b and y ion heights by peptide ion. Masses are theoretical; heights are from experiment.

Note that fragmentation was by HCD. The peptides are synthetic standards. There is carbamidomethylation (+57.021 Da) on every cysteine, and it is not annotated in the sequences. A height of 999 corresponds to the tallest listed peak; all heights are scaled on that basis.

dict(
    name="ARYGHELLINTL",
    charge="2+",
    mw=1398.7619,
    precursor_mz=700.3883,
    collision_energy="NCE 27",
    data=[(132.102, 27, "y(1)"), (233.150, 194, "y(2)"), (347.193, 150, "y(3)"), (357.670, 150, "b(6)^2"), (414.212, 583, "b(7)^2"), (448.230, 15, "b(4)"), (460.277, 59, "y(4)"), (470.754, 999, "b(8)^2"), (527.296, 383, "b(9)^2"), (573.361, 27, "y(5)"), (584.317, 750, "b(10)^2"), (585.289, 92, "b(5)"), (634.841, 463, "b(11)^2"), (686.445, 17, "y(6)"), (714.332, 175, "b(6)"), (827.416, 292, "b(7)"), (940.500, 589, "b(8)"), (1053.584, 696, "b(9)"), (1167.627, 159, "b(10)"), (1172.631, 19, "y(10)")]
)

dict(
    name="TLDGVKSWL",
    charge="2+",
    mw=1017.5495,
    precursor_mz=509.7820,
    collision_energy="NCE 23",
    data=[(132.102, 156, "y(1)"), (215.139, 399, "b(2)"), (318.181, 29, "y(2)"), (330.166, 77, "b(3)"), (459.258, 28, "y(8)^2"), (533.308, 73, "y(4)"), (689.398, 139, "y(6)"), (701.383, 34, "b(7)"), (804.425, 999, "y(7)"), (887.462, 117, "b(8)"), (917.509, 28, "y(8)")]
)

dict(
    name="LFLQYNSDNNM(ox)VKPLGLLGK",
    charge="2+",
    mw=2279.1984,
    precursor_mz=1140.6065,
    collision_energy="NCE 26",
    data=[(147.113, 27, "y(1)"), (204.134, 140, "y(2)"), (261.160, 331, "b(2)"), (317.218, 261, "y(3)"), (374.244, 190, "b(3)"), (430.302, 55, "y(4)"), (487.324, 251, "y(5)"), (502.302, 150, "b(4)"), (665.366, 146, "b(5)"), (697.461, 999, "y(7)"), (779.409, 95, "b(6)"), (808.427, 37, "y(15)^2"), (825.556, 284, "y(8)"), (889.959, 190, "y(16)^2"), (924.624, 89, "y(9)"), (953.988, 142, "y(17)^2"), (981.468, 109, "b(8)"), (1010.530, 269, "y(18)^2"), (1071.659, 53, "y(10)"), (1084.064, 59, "y(19)^2"), (1185.702, 46, "y(11)"), (1299.745, 125, "y(12)"), (1414.772, 50, "y(13)"), (1455.657, 100, "b(12)"), (1501.804, 101, "y(14)"), (1583.752, 70, "b(13)"), (1615.847, 131, "y(15)"), (1778.911, 85, "y(16)")]
)

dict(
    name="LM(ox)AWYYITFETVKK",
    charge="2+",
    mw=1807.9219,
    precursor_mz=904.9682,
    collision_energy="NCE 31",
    data=[(147.113, 140, "y(1)"), (261.127, 923, "b(2)"), (275.208, 195, "y(2)"), (332.164, 950, "b(3)"), (475.324, 142, "y(4)"), (518.243, 205, "b(4)"), (604.366, 126, "y(5)"), (646.350, 162, "y(10)^2"), (681.307, 142, "b(5)"), (751.435, 203, "y(6)"), (774.909, 109, "y(12)^2"), (848.426, 172, "y(13)^2"), (852.483, 503, "y(7)"), (965.567, 422, "y(8)"), (1128.630, 999, "y(9)"), (1291.693, 967, "y(10)"), (1477.773, 414, "y(11)"), (1548.810, 667, "y(12)")]
)